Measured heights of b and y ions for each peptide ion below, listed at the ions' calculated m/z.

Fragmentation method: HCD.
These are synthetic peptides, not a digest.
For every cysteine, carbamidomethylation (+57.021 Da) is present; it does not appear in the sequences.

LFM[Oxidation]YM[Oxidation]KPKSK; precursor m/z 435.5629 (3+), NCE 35
147.113 = 49.39 y1
230.150 = 6.17 y4^2
234.145 = 63.82 y2
261.160 = 26.49 b2
362.240 = 10.77 y3
367.715 = 4.77 y6^2
408.195 = 9.41 b3
449.247 = 44.56 y7^2
459.293 = 100.00 y4
522.764 = 86.57 y8^2
587.388 = 33.89 y5
596.299 = 90.04 y9^2
734.423 = 25.76 y6
897.486 = 40.50 y7

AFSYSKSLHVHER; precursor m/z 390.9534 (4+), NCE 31
175.119 = 27.03 y1
219.113 = 9.69 b2
221.114 = 15.54 y3^2
270.648 = 10.25 y4^2
304.162 = 16.70 y2
306.145 = 0.87 b3
339.178 = 25.17 y5^2
364.868 = 5.03 y9^3
395.720 = 7.26 y6^2
419.223 = 18.79 y10^3
419.884 = 4.42 b11^3
439.236 = 35.89 y7^2
441.220 = 69.73 y3
448.234 = 29.44 y11^3
497.256 = 6.95 y12^3
503.283 = 27.20 y8^2
540.289 = 59.13 y4
546.799 = 100.00 y9^2
628.331 = 31.18 y10^2
629.322 = 10.72 b11^2
671.847 = 30.74 y11^2
677.348 = 48.54 y5
790.432 = 18.66 y6
877.464 = 47.36 y7
1005.559 = 4.45 y8
1092.591 = 3.55 y9

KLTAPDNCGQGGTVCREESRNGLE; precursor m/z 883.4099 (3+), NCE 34
148.060 = 7.52 y1
242.186 = 16.17 b2
343.234 = 5.69 b3
414.271 = 15.67 b4
626.351 = 3.09 b6
675.342 = 22.54 y6
753.852 = 5.89 y13^2
782.363 = 16.42 y14^2
804.385 = 6.90 y7
846.392 = 7.52 y15^2
874.903 = 18.99 y16^2
933.427 = 7.20 y8
954.918 = 10.37 y17^2
957.446 = 9.13 b9
1011.939 = 59.98 y18^2
1069.453 = 17.93 y19^2
1117.979 = 100.00 y20^2
1153.498 = 29.07 y21^2
1204.022 = 47.57 y22^2
1260.564 = 15.55 y23^2

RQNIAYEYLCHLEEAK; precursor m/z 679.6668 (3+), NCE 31
147.113 = 31.03 y1
218.150 = 55.62 y2
256.651 = 8.09 b4^2
292.169 = 9.20 b5^2
347.193 = 9.09 y3
363.693 = 14.95 y6^2
373.701 = 6.81 b6^2
399.210 = 12.18 b3
438.222 = 16.31 b7^2
443.708 = 24.37 y7^2
476.235 = 18.48 y4
500.250 = 16.63 y8^2
512.294 = 21.56 b4
519.754 = 9.06 b8^2
576.296 = 4.75 b9^2
581.782 = 25.12 y9^2
583.331 = 70.85 b5
589.319 = 26.51 y5
646.303 = 6.34 y10^2
724.841 = 26.81 b11^2
726.378 = 40.58 y6
727.835 = 3.69 y11^2
746.394 = 42.70 b6
763.353 = 1.29 y12^2
781.383 = 16.74 b12^2
845.904 = 39.50 b13^2
875.437 = 100.00 b7
886.409 = 71.78 y7
910.425 = 59.91 b14^2
945.944 = 21.18 b15^2
999.493 = 30.62 y8
1038.500 = 48.19 b8
1151.584 = 21.37 b9
1162.556 = 18.88 y9
1291.599 = 6.90 y10
1311.615 = 16.36 b10
1454.662 = 3.99 y11
1525.699 = 1.15 y12

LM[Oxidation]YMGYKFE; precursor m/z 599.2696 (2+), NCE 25
148.060 = 9.29 y1
261.127 = 47.12 b2
295.129 = 19.45 y2
423.224 = 19.25 y3
424.190 = 28.91 b3
452.209 = 0.73 b7^2
469.210 = 1.61 y7^2
525.743 = 4.93 b8^2
542.728 = 10.68 y8^2
555.231 = 5.91 b4
586.287 = 5.90 y4
612.252 = 3.03 b5
643.309 = 34.91 y5
774.349 = 26.83 y6
903.410 = 5.31 b7
937.412 = 100.00 y7
1050.479 = 4.24 b8
1084.448 = 9.39 y8

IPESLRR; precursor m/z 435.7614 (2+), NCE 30
175.119 = 10.96 y1
211.144 = 2.32 b2
266.172 = 6.95 y4^2
330.693 = 2.42 y5^2
340.187 = 1.18 b3
379.219 = 100.00 y6^2
444.304 = 0.76 y3
531.336 = 3.54 y4
660.379 = 4.78 y5
696.404 = 3.84 b6
757.432 = 7.21 y6

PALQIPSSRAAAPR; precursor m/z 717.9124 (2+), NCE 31
169.097 = 33.25 b2
175.119 = 29.39 y1
272.172 = 20.54 y2
282.181 = 25.98 b3
343.209 = 3.25 y3
410.240 = 100.00 b4
456.754 = 13.31 y9^2
485.283 = 6.04 y5
513.296 = 12.96 y10^2
523.324 = 44.85 b5
577.325 = 5.50 y11^2
633.867 = 26.29 y12^2
669.386 = 11.85 y13^2
912.501 = 51.22 y9
1025.585 = 4.97 y10
1163.653 = 19.87 b12
1260.706 = 11.12 b13